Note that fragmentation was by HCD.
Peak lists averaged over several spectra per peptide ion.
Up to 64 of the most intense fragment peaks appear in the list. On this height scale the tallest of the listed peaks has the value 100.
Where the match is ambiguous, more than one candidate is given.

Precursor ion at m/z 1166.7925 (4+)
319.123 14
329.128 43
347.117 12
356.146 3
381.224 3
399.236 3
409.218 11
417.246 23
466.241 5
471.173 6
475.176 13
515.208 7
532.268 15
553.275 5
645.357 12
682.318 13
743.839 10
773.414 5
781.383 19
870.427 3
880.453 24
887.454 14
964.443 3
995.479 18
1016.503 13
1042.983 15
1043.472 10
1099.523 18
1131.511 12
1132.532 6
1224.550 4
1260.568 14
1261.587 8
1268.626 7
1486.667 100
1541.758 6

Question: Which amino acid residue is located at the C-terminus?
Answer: Arginine (R)

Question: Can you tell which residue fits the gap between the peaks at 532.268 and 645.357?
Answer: Observed difference: 113.089. Matching residue: leucine or isoleucine (L/I). Residue mass: 113.084.

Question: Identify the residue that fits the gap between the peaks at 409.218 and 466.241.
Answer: The interval measures 57.023 and matches glycine (G), residue mass 57.021.

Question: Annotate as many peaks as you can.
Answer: y3 +ELR = 417.246 | y4 +D = 532.268 | y5 +L = 645.357 | y6 +Q = 773.414 | y7 +N = 887.454 | y8 +E = 1016.503 | y10 +ED = 1260.568 | y12 +PE = 1486.667 | y12^2 = 743.839 | b4 = 409.218 | b5 +G = 466.241 | b6 +S = 553.275 | b7 +E = 682.318 | b8 +V = 781.383 | b9 +V = 880.453 | b10 +N(deam) = 995.479 | b13 +GGD = 1224.550 | b20^2 = 1042.983 | b21^2 +I = 1099.523 | b24^2 +PLQ = 1268.626 | y3-H2O = 399.236 | y7-NH3 = 870.427 | a4 = 381.224 | int C(cam)W-CO = 319.123 | int PAC(cam) = 329.128 | int C(cam)W = 347.117 | int PEE = 356.146 | int PEED = 471.173 | int C(cam)WQ = 475.176 | int PAC(cam)W = 515.208 | b20^2+i = 1043.472 | y10+i = 1261.587

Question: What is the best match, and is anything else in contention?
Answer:
  GITHGSEVVN(deam)GGDLAFDREEIPLQPAC(cam)WQPEEDENQLDELR - 99%

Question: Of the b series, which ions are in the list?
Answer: b4, b5, b6, b7, b8, b9, b10, b13, b20, b21 and b24.